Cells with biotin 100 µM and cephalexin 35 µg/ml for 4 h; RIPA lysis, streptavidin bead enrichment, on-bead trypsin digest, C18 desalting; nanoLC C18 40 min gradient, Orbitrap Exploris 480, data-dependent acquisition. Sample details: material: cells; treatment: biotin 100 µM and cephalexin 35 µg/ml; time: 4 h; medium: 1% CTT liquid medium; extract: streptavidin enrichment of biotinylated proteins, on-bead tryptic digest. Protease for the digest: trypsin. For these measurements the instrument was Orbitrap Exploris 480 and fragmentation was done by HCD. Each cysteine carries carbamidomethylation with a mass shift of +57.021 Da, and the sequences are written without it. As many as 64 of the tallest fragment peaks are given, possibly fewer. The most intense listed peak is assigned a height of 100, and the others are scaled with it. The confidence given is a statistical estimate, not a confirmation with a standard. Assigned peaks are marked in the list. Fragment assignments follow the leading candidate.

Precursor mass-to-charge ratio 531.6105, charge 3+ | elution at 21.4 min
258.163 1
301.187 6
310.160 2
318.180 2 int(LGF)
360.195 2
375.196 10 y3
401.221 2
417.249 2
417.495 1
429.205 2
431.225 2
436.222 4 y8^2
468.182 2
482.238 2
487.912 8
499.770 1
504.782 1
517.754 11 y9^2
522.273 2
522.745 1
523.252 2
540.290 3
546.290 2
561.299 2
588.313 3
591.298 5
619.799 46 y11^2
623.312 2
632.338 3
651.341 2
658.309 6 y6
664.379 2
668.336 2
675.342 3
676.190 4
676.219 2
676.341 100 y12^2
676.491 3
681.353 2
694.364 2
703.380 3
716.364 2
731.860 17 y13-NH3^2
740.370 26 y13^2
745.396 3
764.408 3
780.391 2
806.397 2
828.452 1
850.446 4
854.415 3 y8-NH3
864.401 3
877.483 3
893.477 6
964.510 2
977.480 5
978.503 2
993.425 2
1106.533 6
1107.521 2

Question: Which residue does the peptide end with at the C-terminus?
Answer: Residue: arginine (R).

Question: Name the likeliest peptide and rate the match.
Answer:
  IQLGFYGRPADEAR 99%